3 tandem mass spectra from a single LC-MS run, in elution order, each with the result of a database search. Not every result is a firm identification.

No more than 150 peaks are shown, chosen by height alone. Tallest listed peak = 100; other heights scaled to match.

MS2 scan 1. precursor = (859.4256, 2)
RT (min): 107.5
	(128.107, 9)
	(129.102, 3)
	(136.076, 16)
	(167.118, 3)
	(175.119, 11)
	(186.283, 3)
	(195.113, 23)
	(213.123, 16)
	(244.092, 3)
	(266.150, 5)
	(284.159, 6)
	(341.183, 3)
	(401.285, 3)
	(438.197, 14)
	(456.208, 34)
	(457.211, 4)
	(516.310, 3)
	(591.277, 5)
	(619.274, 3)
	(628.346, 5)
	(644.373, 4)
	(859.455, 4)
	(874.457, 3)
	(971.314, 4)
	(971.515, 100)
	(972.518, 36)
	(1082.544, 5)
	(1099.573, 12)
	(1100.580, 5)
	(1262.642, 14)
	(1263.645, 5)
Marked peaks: {"128.107": "a1", "136.076": "imm Y", "175.119": "y1", "195.113": "b2-H2O", "213.123": "b2", "244.092": "int(QD)", "266.150": "b3-H2O", "284.159": "b3", "341.183": "b4", "401.285": "y3", "438.197": "b5-H2O", "456.208": "b5", "457.211": "b5 13C", "516.310": "y4", "591.277": "a6", "619.274": "b6", "644.373": "y5", "874.457": "y7", "971.515": "y8", "972.518": "y8 13C", "1082.544": "y9-NH3", "1099.573": "y9", "1100.580": "y9 13C", "1262.642": "y10", "1263.645": "y10 13C"}
Proposed peptide: [Acetyl]-IGAGDYQPTEQDILR - likely

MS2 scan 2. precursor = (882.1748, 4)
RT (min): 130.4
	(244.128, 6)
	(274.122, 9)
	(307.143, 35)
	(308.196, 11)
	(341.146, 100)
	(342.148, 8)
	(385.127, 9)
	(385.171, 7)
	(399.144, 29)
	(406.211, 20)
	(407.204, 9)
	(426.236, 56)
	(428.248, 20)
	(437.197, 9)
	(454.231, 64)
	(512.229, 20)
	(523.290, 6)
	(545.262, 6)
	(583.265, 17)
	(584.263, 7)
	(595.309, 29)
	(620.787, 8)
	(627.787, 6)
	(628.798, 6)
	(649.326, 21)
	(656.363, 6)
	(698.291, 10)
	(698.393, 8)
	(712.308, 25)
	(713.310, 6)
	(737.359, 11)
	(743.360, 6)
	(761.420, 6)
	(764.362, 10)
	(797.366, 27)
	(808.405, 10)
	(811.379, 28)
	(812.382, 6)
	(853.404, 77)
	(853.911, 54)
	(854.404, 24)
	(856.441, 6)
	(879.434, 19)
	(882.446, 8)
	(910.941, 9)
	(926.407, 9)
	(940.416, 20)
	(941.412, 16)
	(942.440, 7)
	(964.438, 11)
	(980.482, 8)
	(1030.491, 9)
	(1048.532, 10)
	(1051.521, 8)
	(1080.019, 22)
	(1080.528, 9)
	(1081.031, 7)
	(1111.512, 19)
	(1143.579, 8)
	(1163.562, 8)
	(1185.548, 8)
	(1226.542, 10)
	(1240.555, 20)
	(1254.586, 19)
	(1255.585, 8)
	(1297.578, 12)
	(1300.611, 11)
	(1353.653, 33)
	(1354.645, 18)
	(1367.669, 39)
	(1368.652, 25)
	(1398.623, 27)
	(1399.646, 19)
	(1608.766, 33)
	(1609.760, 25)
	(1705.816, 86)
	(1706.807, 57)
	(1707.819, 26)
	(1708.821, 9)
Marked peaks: {"244.128": "int(KD)", "307.143": "y2", "308.196": "int(LPP)", "341.146": "int(PEN)", "342.148": "int(PEN) 13C", "399.144": "b3", "406.211": "y3", "428.248": "int(KDAI)", "454.231": "int(IPEN)", "512.229": "b4", "583.265": "b5", "584.263": "b5 13C", "595.309": "int(PPLTAD)", "627.787": "b11(2+)", "649.326": "y5", "712.308": "b6", "713.310": "b6 13C", "764.362": "y6", "797.366": "b14(2+)", "811.379": "b7", "812.382": "b7 13C", "853.404": "y15(2+)", "853.911": "y15(2+) 13C", "910.941": "b16(2+)", "940.416": "b8", "941.412": "b8 13C", "964.438": "y8", "1080.019": "y19(2+)", "1080.528": "y19(2+) 13C", "1081.031": "y19(2+) 13C2", "1111.512": "y9", "1163.562": "y21-NH3(2+)", "1226.542": "y10", "1254.586": "b11", "1255.585": "b11 13C", "1297.578": "y11", "1367.669": "b12", "1398.623": "y12", "1608.766": "y14", "1609.760": "y14 13C", "1705.816": "y15", "1706.807": "y15 13C", "1707.819": "y15 13C2", "1708.821": "y15 13C3"}
Proposed peptide: SHC[Propionamide]IAEVEKDAIPENLPPLTADFAEDKDVC[Carbamidomethyl]K - likely

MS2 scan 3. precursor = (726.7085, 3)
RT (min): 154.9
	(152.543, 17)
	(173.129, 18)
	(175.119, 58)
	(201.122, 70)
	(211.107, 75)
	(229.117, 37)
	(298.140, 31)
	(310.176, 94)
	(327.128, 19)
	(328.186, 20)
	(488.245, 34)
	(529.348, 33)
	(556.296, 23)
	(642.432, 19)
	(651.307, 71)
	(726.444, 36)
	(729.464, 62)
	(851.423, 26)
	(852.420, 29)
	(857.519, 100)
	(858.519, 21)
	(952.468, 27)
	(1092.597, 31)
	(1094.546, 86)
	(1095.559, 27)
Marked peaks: {"175.119": "y1", "201.122": "a2", "211.107": "b2-H2O", "229.117": "b2", "310.176": "b3-H2O", "328.186": "b3", "488.245": "y4", "556.296": "b5", "651.307": "y5", "851.423": "y7", "952.468": "y8", "1094.546": "y10", "1095.559": "y10 13C"}
Proposed peptide: [Acetyl]-VSVVEPGNFIAATSLYSPER - possible

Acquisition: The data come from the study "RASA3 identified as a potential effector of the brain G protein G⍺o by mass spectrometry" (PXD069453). The biological source of the sample is Mus musculus. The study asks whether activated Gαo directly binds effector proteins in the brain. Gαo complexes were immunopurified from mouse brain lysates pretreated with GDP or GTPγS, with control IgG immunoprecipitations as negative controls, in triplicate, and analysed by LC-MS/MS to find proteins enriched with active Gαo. The sample: material: whole brain lysate immunoprecipitate; treatment: anti-Gαo IP, GTPγS; dose: 100 µM nucleotide; extract: gel plug in-gel tryptic digest. Peptides were produced with trypsin as the protease. MS used: Q Exactive Plus.